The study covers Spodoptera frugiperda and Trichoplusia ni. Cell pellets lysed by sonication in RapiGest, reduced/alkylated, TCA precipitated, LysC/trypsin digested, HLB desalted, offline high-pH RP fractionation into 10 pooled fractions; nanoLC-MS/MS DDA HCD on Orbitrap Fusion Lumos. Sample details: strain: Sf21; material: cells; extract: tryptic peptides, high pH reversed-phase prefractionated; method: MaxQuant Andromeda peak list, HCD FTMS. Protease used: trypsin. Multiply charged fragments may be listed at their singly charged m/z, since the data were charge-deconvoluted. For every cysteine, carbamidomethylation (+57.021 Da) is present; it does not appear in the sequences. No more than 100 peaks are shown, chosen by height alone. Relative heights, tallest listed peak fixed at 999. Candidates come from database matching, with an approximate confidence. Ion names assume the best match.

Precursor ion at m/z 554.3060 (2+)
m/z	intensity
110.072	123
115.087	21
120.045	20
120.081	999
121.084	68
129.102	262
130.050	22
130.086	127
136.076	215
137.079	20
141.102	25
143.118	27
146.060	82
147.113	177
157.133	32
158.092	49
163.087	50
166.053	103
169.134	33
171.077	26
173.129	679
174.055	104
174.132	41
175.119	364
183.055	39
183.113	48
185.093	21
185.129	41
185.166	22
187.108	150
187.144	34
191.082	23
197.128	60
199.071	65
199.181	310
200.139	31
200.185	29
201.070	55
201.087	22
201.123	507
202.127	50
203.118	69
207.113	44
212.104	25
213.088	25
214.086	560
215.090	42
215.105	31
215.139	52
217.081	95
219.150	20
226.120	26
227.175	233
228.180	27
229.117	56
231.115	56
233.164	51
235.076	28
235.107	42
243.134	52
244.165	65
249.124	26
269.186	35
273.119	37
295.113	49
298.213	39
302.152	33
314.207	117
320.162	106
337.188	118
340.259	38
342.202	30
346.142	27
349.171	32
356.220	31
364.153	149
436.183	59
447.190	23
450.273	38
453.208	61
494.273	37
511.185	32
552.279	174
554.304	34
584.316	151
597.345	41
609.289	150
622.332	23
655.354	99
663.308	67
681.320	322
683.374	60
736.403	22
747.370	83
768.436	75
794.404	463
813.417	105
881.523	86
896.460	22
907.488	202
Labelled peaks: 175.12 -> y1; 453.21 -> y3; 552.28 -> y4; 681.32 -> y5; 794.40 -> y6; 907.49 -> y7; 201.12 -> b2; 314.21 -> b3; 158.09 -> y1-NH3; 273.12 -> y2-NH3; 436.18 -> y3-NH3; 663.31 -> y5-H2O; 183.11 -> b2-H2O; 173.13 -> a2; 554.30 -> p 2+; 340.26 -> int(LII); 342.20 -> int(IEV); 356.22 -> int(IIE); 136.08 -> imm. Y; 137.08 -> imm. Y 13C; 174.13 -> a2 13C; 202.13 -> b2 13C
Proposed peptides: {"SLIIEVYDR": 0.99}
PTMs: none; Chemical formula: C50H82N12O16; Calculated monoisotopic mass: 1106.5972 Da; Error: +0.2 ppm; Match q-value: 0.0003; Measured neutral mass: 1106.597 Da; Order not shown by the fragments: S1-L2, Y7-D8